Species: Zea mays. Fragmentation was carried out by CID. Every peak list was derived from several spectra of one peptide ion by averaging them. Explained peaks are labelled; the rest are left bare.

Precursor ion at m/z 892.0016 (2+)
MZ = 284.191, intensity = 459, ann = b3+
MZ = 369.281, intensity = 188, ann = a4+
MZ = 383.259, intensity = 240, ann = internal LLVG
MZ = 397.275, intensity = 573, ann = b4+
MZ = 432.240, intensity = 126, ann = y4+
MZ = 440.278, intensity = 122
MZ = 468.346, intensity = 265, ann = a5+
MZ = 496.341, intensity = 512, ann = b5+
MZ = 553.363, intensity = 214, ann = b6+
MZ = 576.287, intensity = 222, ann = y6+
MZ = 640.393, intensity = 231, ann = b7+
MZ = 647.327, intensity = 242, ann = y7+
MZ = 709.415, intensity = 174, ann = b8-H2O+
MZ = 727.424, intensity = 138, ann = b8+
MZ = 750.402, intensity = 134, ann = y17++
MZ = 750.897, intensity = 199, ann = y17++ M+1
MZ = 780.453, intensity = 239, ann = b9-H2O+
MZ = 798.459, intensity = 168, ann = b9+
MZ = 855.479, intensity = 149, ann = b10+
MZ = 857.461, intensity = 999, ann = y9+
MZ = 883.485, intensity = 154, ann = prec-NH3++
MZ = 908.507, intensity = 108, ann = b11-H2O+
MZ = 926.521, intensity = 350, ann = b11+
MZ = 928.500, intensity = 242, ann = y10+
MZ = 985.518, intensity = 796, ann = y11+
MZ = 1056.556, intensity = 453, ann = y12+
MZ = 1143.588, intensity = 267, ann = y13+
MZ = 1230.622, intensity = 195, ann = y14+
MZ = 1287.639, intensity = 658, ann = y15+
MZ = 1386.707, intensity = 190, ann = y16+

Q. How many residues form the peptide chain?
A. 20 residues in total.

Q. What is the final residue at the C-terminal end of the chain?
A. Lysine, K.

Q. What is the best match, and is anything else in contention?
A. GILLVGSSAGAPIAGSAVDK 99%

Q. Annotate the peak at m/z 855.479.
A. At m/z 855.479 the ion is b10+, which denotes the first 10 residues (GILLVGSSAG), charge 1+.

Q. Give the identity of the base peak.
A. Ion: y9+. m/z: 857.461. Corresponds to the last 9 residues (PIAGSAVDK), charge 1+.

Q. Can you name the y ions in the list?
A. y4, y6, y7, y9, y10, y11, y12, y13, y14, y15, y16 and y17.